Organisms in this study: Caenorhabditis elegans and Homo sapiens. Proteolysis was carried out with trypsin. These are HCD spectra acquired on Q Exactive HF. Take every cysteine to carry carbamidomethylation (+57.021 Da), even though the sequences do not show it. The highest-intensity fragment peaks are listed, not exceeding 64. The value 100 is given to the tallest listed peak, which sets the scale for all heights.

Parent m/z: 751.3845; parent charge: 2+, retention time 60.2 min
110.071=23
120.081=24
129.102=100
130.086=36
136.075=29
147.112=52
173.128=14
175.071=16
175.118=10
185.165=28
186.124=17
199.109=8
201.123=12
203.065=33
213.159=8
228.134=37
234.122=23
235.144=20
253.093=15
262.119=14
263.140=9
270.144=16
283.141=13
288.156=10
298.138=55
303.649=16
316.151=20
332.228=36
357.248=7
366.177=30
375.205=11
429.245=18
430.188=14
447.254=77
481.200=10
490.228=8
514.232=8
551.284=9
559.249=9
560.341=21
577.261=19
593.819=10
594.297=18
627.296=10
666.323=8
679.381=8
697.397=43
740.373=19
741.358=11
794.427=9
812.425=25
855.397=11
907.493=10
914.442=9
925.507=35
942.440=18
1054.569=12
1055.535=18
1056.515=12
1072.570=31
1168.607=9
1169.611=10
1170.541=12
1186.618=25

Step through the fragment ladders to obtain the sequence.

The neutral mass calculated from the precursor m/z 751.3845 and charge 2+ is 1500.754 Da.

Reading from the C-terminal end, the y series starts at water plus a proton (19.018):
y1 147.112: +128.094 = K
y3 332.228: +185.116 = a gap (could be G + K, in either order)
y4 447.254: +115.026 = maybe D
y5 560.341: +113.087 = L/I
y6 697.397: +137.056 = H
y7 812.425: +115.028 = D
y8 925.507: +113.082 = L/I
y9 1072.570: +147.063 = F
y10 1186.618: +114.048 = N
From the final y ion to the whole peptide (MH+): 315.14 = an open gap

b ladder, starting at 1.007 for a proton, read from the N-terminus:
b2 203.065: +202.058 = a gap (could be A + M, or D + S, in either order)
b3 316.151: +113.086 = L/I
b4 430.188: +114.037 = N
b5 577.261: +147.073 = F
b? 942.440: +365.179 = an open gap
b? 1170.541: +228.101 = a gap (could be D + L/I, or E + V, or M + P, or N + N, in either order)
Difference between MH+ less water and the last b ion: 313.21 = an open gap

Reading, N- to C-terminus: [gap 202.058]LNFLDHL[gap 115.026][gap 185.116]K (unresolved stretches are given as masses). Read L as L or I.

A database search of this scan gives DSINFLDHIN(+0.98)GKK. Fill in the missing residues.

DS weighs 202.059, for the gap of 202.058.
N(+0.98) weighs 115.027, for the gap of 115.026.
GK weighs 185.116, for the gap of 185.116.
Peptide mass: 1500.757 Da (calculated).

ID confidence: 99%
Annotated peaks: {"110.071": "imm(H)", "120.081": "imm(F)", "129.102": "y1-H2O", "130.086": "y1-NH3", "147.112": "y1", "173.128": "internal SI-CO", "175.071": "a2", "186.124": "internal GK", "201.123": "internal SI", "203.065": "b2", "228.134": "internal IN", "234.122": "internal NF-CO", "253.093": "internal DH", "262.119": "internal NF", "288.156": "a3", "298.138": "b3-H2O", "316.151": "b3", "332.228": "y3", "366.177": "internal LDH", "375.205": "internal INF", "429.245": "y4-H2O", "430.188": "b4", "447.254": "y4", "481.200": "internal DHIN(+0.98)", "490.228": "internal NFLD", "559.249": "b5-H2O", "560.341": "y5", "577.261": "b5", "593.819": "y10^2", "697.397": "y6", "812.425": "y7", "907.493": "y8-H2O", "925.507": "y8", "942.440": "b8", "1054.569": "y9-H2O", "1072.570": "y9", "1168.607": "y10-H2O", "1169.611": "y10-H2O M+1", "1170.541": "b10", "1186.618": "y10"}